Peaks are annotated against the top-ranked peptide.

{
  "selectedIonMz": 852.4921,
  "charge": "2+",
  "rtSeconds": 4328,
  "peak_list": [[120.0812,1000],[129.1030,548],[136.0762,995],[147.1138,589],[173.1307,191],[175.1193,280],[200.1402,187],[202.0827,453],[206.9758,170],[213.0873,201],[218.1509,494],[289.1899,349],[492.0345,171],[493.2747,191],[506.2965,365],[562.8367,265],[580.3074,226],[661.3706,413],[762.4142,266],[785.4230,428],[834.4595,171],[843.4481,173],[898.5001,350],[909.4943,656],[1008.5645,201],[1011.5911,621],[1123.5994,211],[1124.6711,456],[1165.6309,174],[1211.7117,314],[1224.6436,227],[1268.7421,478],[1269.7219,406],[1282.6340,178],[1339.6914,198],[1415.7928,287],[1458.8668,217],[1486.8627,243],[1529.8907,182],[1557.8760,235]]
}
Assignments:
mz,ion
147.11,y1
218.15,y2
289.19,y3
493.27,y5
580.31,y6
785.42,b7
898.50,b8
1011.59,b9
506.30,b9++
1124.67,b10
562.84,b10++
1211.71,b11
1268.74,b12
1415.79,b13
1557.88,b15
129.10,y1-H2O
200.14,y2-H2O
120.08,imm F
ID: RGILETDLLLSGFAAK - almost certain, 99%
Modified residues: none | Formula: C77H130N20O23 | Monoisotopic mass: 1702.9618 Da | Precursor mass error: +4.6 ppm | Bonds covered: 9 of 15 | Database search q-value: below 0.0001 | Organism: Saccharomyces cerevisiae | Measured neutral mass: 1702.970 Da | Stretches of unproven order: R1-D7

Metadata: Species: Saccharomyces cerevisiae. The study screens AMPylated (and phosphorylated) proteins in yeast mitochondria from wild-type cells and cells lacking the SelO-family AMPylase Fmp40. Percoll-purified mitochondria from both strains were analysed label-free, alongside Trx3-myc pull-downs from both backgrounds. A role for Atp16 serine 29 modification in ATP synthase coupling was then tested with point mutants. Recorded for this sample: material: mitochondria; genotype: fmp40 deletion; method: Orbitrap Exploris 480, DDA positive mode. Proteolysis was carried out with trypsin. Note that fragmentation was by HCD.